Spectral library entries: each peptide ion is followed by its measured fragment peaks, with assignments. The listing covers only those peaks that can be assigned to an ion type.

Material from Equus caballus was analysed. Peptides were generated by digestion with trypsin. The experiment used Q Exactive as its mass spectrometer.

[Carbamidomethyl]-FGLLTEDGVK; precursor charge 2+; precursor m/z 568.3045
130.087 <9> (y1-NH3)
143.118 <4> (int GL-CO)
147.113 <14> (y1)
157.097 <6> (int GV)
171.113 <5> (int GL)
177.102 <100> (a1)
231.097 <4> (int TE)
234.124 <10> (a2)
246.182 <3> (y2)
262.119 <40> (b2)
284.197 <8> (int GLL)
303.203 <18> (y3)
375.203 <4> (b3)
403.146 <4> (int TEDG)
418.229 <9> (y4)
547.273 <5> (y5)
648.321 <14> (y6)
761.404 <11> (y7)
874.489 <5> (y8)
931.511 <8> (y9)
Chance of being right: 0.90

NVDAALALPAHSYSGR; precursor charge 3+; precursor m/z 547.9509
136.076 <48> (Y immonium)
158.092 <9> (y1-NH3)
175.119 <42> (y1)
186.124 <100> (a2)
197.092 <9> (b2-NH3)
214.119 <20> (b2)
256.165 <21> (int AAL)
258.108 <42> (int DAA)
312.119 <5> (b3-NH3)
329.146 <14> (b3)
371.192 <13> (int DAAL)
482.236 <5> (y4)
569.268 <17> (y5)
706.326 <8> (y6)
777.365 <6> (y7)
857.391 <6> (y8-NH3)
874.418 <79> (y8)
987.500 <8> (y9)
1058.539 <11> (y10)
Chance of being right: 0.99